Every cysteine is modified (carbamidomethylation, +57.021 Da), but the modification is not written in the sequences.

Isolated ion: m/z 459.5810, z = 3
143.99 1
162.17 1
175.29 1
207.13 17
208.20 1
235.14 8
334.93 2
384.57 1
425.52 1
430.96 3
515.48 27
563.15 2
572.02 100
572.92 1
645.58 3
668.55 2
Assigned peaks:
  572.02 y9++
  515.48 y8++
  207.13 a2
  235.14 b2
  430.96 y10+++
  645.58 y10++
  563.15 y9-H2O++
  334.93 y5++
  668.55 y5
Peptide: SFIDFVHLKDR, probability 99%
Mods: none
Error: -2.7 ppm
Intensity explained: 95%
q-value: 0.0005
Protein: Period circadian protein (per, P07663)
Order not fixed by the main ion series: D4-V6, H7-R11

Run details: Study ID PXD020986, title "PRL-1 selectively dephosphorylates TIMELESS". Sample source (organism): Drosophila melanogaster. Sample conditions: strain: S2; material: cells, immunoprecipitated gel band. The proteins were cleaved with trypsin. Fragment spectra were generated by CID and measured on LTQ Orbitrap Elite. The fragment scans are low resolution (about ±0.5 m/z).